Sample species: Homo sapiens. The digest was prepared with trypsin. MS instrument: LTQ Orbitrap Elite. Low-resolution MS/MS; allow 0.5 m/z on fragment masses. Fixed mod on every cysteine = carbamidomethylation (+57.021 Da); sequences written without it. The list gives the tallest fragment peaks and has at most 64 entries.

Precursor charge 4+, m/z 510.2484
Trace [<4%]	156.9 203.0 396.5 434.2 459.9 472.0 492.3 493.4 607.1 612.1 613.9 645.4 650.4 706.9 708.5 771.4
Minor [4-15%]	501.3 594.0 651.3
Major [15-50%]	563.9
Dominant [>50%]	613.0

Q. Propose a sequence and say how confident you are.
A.
  SDFFELLSNHHLDSQSR(+6.02) - firm, 99%

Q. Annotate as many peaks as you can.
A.
mz,ion
594.0,y10++
650.4,y11++ +L
434.2,y11+++
563.9,y14+++ +FEL
613.0,y15+++ +F
651.3,y16+++ +D
203.0,b2 +SD

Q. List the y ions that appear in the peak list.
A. y10, y11, y14, y15 and y16.

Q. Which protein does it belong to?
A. Transcription elongation regulator 1 (TCERG1, O14776), residues 797 to 813.